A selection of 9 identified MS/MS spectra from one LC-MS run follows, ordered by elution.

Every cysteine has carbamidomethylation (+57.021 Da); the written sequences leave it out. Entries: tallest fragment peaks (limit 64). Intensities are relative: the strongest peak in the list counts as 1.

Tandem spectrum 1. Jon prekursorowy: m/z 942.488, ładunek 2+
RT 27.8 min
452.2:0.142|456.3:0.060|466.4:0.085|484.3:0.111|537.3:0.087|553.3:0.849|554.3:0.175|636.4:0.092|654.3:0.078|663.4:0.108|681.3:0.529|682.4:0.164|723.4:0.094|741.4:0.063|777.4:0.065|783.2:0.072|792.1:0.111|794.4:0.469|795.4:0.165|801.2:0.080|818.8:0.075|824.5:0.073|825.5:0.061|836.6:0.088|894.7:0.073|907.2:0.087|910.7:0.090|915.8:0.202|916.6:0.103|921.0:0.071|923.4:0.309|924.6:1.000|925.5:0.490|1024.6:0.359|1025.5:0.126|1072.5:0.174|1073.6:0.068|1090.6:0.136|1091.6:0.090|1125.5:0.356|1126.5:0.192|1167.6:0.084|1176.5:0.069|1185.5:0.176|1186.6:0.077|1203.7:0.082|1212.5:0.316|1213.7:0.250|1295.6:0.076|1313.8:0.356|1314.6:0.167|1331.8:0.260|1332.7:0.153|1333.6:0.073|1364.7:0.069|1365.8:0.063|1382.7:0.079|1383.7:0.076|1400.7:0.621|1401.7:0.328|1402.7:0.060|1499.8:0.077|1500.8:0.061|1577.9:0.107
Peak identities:
452.2 y3+
456.3 a5+
466.4 b5-H2O+
484.3 b5+
553.3 y4+
554.3 y4+ 13C
654.3 b7-H2O+
681.3 y5+
682.4 y5+ 13C
741.4 b8-H2O+
777.4 y6-NH3+
792.1 y14-H2O++
794.4 y6+
795.4 y6+ 13C
801.2 y14++
836.6 y15++
923.4 y7+
1024.6 y8+
1025.5 y8+ 13C
1072.5 b11-H2O+
1090.6 b11+
1091.6 b11+ 13C
1125.5 y9+
1126.5 y9+ 13C
1203.7 b12+
1212.5 y10+
1213.7 y10+ 13C
1295.6 y11-H2O+
1313.8 y11+
1314.6 y11+ 13C
1331.8 b13+
1332.7 b13+ 13C
1382.7 y12-H2O+
1400.7 y12+
1401.7 y12+ 13C
1499.8 y13+
1500.8 y13+ 13C
1577.9 b15-H2O+
Putative peptide: IVATVSTSTTELQTYNR (99%)
Calculated monoisotopic mass: 1882.9636 Da | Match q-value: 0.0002 | Residues the ladder does not order: I1-V2, Y15-R17

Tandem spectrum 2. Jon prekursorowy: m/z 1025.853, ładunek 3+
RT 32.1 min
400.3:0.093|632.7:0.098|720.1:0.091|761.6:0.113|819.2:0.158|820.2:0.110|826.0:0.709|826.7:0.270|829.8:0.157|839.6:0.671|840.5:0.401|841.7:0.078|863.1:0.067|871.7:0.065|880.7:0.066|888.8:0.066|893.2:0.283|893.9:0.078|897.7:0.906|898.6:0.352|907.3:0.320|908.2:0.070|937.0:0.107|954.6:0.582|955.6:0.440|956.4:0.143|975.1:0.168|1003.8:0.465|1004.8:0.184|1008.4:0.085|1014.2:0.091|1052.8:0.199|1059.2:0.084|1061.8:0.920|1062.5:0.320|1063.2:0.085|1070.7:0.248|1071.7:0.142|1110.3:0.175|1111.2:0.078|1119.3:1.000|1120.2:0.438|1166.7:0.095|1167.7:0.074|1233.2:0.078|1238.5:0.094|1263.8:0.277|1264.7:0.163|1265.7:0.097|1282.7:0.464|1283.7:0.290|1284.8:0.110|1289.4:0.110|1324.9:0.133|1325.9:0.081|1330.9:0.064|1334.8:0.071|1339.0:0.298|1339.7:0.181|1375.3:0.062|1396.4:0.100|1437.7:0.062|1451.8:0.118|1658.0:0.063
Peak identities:
400.3 y4+
632.7 y12++
720.1 b13++
819.2 b15-H2O++ or y16++
826.0 y23+++
839.6 y8+
840.5 y8+ 13C
871.7 b16++
888.8 y17-H2O++
893.2 b25+++
897.7 y17++
907.3 b17++
937.0 y26+++
954.6 y9+
1003.8 y19++
1059.2 y20-H2O++
1061.8 b20++
1070.7 b10+
1071.7 b10+ 13C
1110.3 b21-H2O++
1119.3 b21++
1166.7 y11+
1238.5 y23++
1263.8 y12+
1282.7 b12+
1283.7 b12+ 13C
1289.4 b24++
1334.8 y13+
1339.0 b25++
Putative peptide: GPIAFDALREPDRESSAPPDDVQLVPGAR (90%)
Calculated monoisotopic mass: 3074.5421 Da | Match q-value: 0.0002 | Protein match: Probable peptidoglycan biosynthesis protein MviN (mviN, P9WJK3) | Residues: 676-704 | Residues the ladder does not order: G1-I3, A4-D6, A7-E10, P11-D12, E14-S16, P19-D20, V22-L24, P26-R29

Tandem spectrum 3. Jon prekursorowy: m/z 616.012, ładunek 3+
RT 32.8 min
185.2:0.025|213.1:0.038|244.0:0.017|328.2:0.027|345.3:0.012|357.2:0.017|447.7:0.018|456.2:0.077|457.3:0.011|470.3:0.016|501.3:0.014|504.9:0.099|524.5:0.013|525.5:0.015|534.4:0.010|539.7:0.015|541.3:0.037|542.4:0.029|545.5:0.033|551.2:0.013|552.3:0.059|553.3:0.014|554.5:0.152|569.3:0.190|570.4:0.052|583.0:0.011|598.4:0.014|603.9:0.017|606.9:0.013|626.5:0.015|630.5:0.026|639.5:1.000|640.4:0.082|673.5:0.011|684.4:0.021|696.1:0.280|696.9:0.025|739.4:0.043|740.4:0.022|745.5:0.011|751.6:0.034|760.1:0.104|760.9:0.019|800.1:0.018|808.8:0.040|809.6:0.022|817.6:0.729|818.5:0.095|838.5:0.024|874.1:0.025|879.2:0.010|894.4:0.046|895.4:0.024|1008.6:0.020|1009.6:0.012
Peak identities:
185.2 a2+
213.1 b2+
328.2 b3+
456.2 b4+
457.3 b4+ 13C
504.9 y9++
541.3 a5+
552.3 b5-NH3+
553.3 b5-NH3+ 13C
554.5 y10++
569.3 b5+
570.4 b5+ 13C
639.5 y12++
684.4 y6+
696.1 y13++
739.4 b7+
740.4 b7+ 13C
760.1 y14++
817.6 y15++
838.5 b8+
874.1 y16++
894.4 y8+
895.4 y8+ 13C
1008.6 y9+
1009.6 y9+ 13C
Putative peptide: VIDQIGLVNPLAAHTER (99%)
Calculated monoisotopic mass: 1845.0108 Da | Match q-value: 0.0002 | Protein match: Terminal beta-(1->2)-arabinofuranosyltransferase (aftB, O53582) | Residues: 504-520 | Residues the ladder does not order: G6-L7, P10-L11, A12-R17

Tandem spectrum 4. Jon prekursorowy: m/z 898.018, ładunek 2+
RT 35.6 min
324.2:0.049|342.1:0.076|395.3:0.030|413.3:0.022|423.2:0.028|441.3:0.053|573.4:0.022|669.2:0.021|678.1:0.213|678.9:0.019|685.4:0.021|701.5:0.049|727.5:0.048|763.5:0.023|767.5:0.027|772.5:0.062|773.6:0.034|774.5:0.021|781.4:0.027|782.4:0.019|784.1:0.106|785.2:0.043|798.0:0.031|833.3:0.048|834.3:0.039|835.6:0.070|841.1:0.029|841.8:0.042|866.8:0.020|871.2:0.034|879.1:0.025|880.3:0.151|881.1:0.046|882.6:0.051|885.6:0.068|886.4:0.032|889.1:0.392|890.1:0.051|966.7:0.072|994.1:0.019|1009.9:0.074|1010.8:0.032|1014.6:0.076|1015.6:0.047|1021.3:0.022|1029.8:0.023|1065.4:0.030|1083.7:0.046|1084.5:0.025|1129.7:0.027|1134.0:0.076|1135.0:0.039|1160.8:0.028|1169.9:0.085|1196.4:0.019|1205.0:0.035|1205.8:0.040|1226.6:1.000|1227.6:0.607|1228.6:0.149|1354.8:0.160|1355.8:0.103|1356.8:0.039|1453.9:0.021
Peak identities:
324.2 b3-H2O+
441.3 b4+
678.1 y13++
701.5 y7+
727.5 y14++
763.5 b7-H2O+
772.5 y8+
773.6 y8+ 13C
781.4 b7+
784.1 y15++
882.6 a8+
885.6 y9+
886.4 y9+ 13C
889.1 parent-H2O++
1014.6 y10+
1015.6 y10+ 13C
1129.7 y11+
1226.6 y12+
1227.6 y12+ 13C
1354.8 y13+
1355.8 y13+ 13C
1453.9 y14+
Putative peptide: EVLVKPDELAGTLAAIR (99%)
Calculated monoisotopic mass: 1794.0251 Da | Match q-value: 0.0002 | Protein match: DNA translocase FtsK (ftsK, P9WNA3) | Residues: 810-826 | Residues the ladder does not order: E1-V2, G11-R17

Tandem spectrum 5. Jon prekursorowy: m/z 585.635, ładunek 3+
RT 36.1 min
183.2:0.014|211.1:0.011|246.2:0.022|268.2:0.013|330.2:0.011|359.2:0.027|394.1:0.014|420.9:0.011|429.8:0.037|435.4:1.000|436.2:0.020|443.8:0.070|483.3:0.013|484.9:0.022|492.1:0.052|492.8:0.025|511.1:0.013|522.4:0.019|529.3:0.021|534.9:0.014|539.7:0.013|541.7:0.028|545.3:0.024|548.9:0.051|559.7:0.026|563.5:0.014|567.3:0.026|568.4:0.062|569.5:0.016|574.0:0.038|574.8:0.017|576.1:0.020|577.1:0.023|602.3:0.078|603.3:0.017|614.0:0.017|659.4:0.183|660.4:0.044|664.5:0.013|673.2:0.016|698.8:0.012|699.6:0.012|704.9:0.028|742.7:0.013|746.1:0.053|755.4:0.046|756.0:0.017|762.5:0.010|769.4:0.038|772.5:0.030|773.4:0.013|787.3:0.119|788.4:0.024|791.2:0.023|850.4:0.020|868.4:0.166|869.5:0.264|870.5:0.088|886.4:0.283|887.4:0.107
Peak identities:
246.2 y2+
359.2 y3+
435.4 y8++
443.8 b9++
484.9 y9++
529.3 b4+
545.3 y4+
548.9 b11++
602.3 y5+
603.3 y5+ 13C
659.4 y6+
660.4 y6+ 13C
746.1 y15++
769.4 b8-H2O+
772.5 y7+
773.4 y7+ 13C
787.3 b8+
788.4 b8+ 13C
868.4 b9-H2O+
869.5 y8+
870.5 y8+ 13C
886.4 b9+
887.4 b9+ 13C
Putative peptide: YTYTGSGGVPLGGWLAR (99%)
Calculated monoisotopic mass: 1753.8788 Da | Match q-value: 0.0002 | Protein match: UPF0182 protein Rv3193c (Rv3193c, P9WFL3) | Residues: 527-543 | Residues the ladder does not order: Y1-T2, Y3-T4, G5-G8, A16-R17

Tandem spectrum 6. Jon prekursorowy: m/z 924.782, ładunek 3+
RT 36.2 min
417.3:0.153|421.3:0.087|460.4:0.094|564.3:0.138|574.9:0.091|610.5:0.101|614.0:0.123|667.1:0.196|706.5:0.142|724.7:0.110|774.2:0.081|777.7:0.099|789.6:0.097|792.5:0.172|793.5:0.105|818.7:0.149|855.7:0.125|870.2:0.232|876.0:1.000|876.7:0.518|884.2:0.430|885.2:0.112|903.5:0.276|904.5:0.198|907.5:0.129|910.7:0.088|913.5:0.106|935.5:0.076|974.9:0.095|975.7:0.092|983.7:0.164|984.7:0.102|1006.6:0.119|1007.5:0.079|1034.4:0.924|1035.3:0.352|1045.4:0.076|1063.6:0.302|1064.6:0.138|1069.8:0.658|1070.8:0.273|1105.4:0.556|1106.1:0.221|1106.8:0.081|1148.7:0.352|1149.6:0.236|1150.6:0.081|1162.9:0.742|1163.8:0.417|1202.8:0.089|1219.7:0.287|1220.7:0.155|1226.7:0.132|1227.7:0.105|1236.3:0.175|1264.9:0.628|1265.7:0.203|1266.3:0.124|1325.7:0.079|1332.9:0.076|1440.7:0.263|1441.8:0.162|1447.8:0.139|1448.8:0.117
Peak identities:
460.4 y4+
564.3 b5+
574.9 y10++
610.5 y11++
667.1 y12++
706.5 b7+
724.7 y13++
774.2 y14++
777.7 b15++
792.5 y7+
793.5 y7+ 13C
855.7 y15++
870.2 b17++
876.0 y25+++
884.2 y16++
903.5 y8-H2O+
907.5 a9+
910.7 y17-H2O++
935.5 b9+
983.7 y18++
1006.6 b10+
1007.5 b10+ 13C
1034.4 y19++
1045.4 b11-H2O+
1063.6 b11+
1064.6 b11+ 13C
1069.8 y20++
1105.4 y21++
1148.7 y10+
1149.6 y10+ 13C
1162.9 y22++
1219.7 y11+
1220.7 y11+ 13C
1226.7 b12+
1227.7 b12+ 13C
1236.3 y23++
1264.9 y24++
1325.7 b13+
1332.9 y12+
1440.7 b14+
1441.8 b14+ 13C
1447.8 y13+
1448.8 y13+ 13C
Putative peptide: FPGFDAATQAGYVDIANIECTAGQKK (99%)
Calculated monoisotopic mass: 2771.3225 Da | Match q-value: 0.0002 | Protein match: Uncharacterized lipoprotein Rv2585c (Rv2585c, P9WL77) | Residues: 133-158 | Residues the ladder does not order: I18-E19, C20-A22, G23-K26

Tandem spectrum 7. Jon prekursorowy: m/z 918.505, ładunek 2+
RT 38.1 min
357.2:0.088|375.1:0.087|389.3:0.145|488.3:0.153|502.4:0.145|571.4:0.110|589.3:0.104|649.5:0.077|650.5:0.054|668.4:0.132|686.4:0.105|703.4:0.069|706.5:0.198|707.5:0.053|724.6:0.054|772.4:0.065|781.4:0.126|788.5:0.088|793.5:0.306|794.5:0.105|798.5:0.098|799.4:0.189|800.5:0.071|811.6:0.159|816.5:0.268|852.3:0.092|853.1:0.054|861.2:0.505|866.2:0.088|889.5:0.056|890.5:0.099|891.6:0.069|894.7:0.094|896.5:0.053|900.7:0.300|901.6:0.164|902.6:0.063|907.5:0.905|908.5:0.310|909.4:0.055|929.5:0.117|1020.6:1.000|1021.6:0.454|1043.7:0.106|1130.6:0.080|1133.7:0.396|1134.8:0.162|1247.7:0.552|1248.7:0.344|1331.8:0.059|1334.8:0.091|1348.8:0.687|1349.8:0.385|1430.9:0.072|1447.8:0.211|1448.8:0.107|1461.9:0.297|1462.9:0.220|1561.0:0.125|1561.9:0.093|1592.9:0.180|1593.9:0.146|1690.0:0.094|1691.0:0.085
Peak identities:
357.2 b3-H2O+
375.1 b3+
389.3 y3+
488.3 b4+
502.4 y4+
571.4 b5-H2O+
589.3 b5+
649.5 y5+
686.4 b6-NH3+
703.4 b6+
706.5 y6+
707.5 y6+ 13C
724.6 b13++
793.5 y7+
794.5 y7+ 13C
798.5 b7-H2O+
799.4 b7-NH3+
800.5 b7-NH3+ 13C
816.5 b7+
861.2 y15++
889.5 y8-H2O+
890.5 y8-NH3+
891.6 y8-NH3+ 13C
907.5 y8+
908.5 y8+ 13C
929.5 b8+
1020.6 y9+
1021.6 y9+ 13C
1043.7 b9+
1130.6 b10+
1133.7 y10+
1134.8 y10+ 13C
1247.7 y11+
1248.7 y11+ 13C
1331.8 y12-NH3+
1334.8 b12+
1348.8 y12+
1349.8 y12+ 13C
1430.9 b13-NH3+
1447.8 b13+
1448.8 b13+ 13C
1461.9 y13+
1462.9 y13+ 13C
1561.0 b14+
1561.9 b14+ 13C
1592.9 y14+
1593.9 y14+ 13C
1690.0 b15+
1691.0 b15+ 13C
Putative peptide: DKMLTNLINSGFILEK (99%)
Calculated monoisotopic mass: 1834.9863 Da | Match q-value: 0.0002 | Protein match: Glutamine synthetase (glnA1, P9WN39) | Residues: 200-215 | Residues the ladder does not order: none

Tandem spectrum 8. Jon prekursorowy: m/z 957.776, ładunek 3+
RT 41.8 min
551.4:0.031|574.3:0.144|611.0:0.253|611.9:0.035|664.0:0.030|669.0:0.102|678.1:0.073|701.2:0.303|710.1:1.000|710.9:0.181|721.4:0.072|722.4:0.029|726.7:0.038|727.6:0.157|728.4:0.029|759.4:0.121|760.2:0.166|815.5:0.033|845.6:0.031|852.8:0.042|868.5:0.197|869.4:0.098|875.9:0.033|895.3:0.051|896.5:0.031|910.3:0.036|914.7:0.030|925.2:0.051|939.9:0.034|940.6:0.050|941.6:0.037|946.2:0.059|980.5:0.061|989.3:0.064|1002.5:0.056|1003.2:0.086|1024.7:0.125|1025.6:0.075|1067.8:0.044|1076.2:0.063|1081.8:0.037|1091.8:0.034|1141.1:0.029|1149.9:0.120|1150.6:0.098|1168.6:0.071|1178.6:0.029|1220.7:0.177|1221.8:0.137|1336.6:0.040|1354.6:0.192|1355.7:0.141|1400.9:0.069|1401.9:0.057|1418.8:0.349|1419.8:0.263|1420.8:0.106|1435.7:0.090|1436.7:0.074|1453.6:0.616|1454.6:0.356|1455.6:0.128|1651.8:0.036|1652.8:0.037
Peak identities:
574.3 y6+
611.0 y12++
701.2 y14-H2O++
710.1 y14++
721.4 y7+
722.4 y7+ 13C
727.6 b13++
759.4 y15++
868.5 y8+
869.4 y8+ 13C
895.3 b8+
896.5 b8+ 13C
989.3 y19++
1002.5 b19++
1024.7 y10+
1025.6 y10+ 13C
1076.2 b20++
1149.9 b21++
1150.6 b11-H2O+
1168.6 b11+
1220.7 y12+
1221.8 y12+ 13C
1336.6 b12-H2O+
1354.6 b12+
1355.7 b12+ 13C
1418.8 y14+
1419.8 y14+ 13C
1435.7 b13-H2O+
1436.7 b13-H2O+ 13C
1453.6 b13+
1454.6 b13+ 13C
1651.8 b15+
1652.8 b15+ 13C
Putative peptide: EVADEM[Oxidation]GFGDTWVPTPVGVFFGPDGTK (90%)
Calculated monoisotopic mass: 2870.3109 Da | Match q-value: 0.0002 | Protein match: Cholesterol oxidase (choD, P9WMV9) | Residues: 144-170 | Residues the ladder does not order: E1-F8, G9-T11, P14-T15, P16-V17, G18-V19, G22-K27

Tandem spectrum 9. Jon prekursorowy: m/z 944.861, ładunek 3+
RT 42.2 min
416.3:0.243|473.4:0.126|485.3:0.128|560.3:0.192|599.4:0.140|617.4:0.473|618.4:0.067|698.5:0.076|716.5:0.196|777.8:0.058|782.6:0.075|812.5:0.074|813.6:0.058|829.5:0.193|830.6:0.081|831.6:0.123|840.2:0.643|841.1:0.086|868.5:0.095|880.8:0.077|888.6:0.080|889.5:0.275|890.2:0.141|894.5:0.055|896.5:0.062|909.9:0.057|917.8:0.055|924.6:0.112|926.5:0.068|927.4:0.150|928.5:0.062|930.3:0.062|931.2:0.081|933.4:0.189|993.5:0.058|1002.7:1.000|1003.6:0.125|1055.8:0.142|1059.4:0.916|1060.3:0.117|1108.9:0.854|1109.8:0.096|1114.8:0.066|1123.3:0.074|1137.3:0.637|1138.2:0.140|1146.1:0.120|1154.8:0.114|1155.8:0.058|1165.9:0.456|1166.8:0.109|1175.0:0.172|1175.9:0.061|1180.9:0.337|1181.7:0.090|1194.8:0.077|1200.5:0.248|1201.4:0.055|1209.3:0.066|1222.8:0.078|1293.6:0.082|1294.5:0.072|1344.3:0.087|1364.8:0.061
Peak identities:
416.3 y4+
473.4 y5+
485.3 b5+
560.3 y6+
599.4 y7-H2O+
617.4 y7+
618.4 y7+ 13C
698.5 y8-H2O+
716.5 y8+
812.5 y9-NH3+
829.5 y9+
830.6 y9+ 13C
840.2 b17++
880.8 b18-H2O++
889.5 b18++
924.6 y10-H2O+
1002.7 b20++
1055.8 y11+
1059.4 b21++
1108.9 b22++
1137.3 b23++
1154.8 y12+
1155.8 y12+ 13C
1165.9 y24-H2O++
1175.0 y24++
1180.9 b24++
1200.5 b25-H2O++
1209.3 b25++
1222.8 y25-H2O++
1293.6 b27++
1364.8 b14+
Putative peptide: VIGTNPPANQTSAITNVVIIIVGSGPATK (90%)
Calculated monoisotopic mass: 2831.5757 Da | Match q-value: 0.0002 | Protein match: Serine/threonine-protein kinase PknB (pknB, P9WI81) | Residues: 467-495 | Residues the ladder does not order: V1-N5, P6-I14, T15-V17, P26-A27, T28-K29

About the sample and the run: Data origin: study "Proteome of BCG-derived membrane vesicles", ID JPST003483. The analysed material came from Mycobacterium tuberculosis variant bovis BCG. Conditions of this sample: strain: BCG; material: membrane vesicles; extract: SDS-PAGE in-gel tryptic digest. Digested with trypsin. Note that the instrument was LTQ Orbitrap Velos Pro. Fragment masses are of low resolution, good to about 0.5 m/z.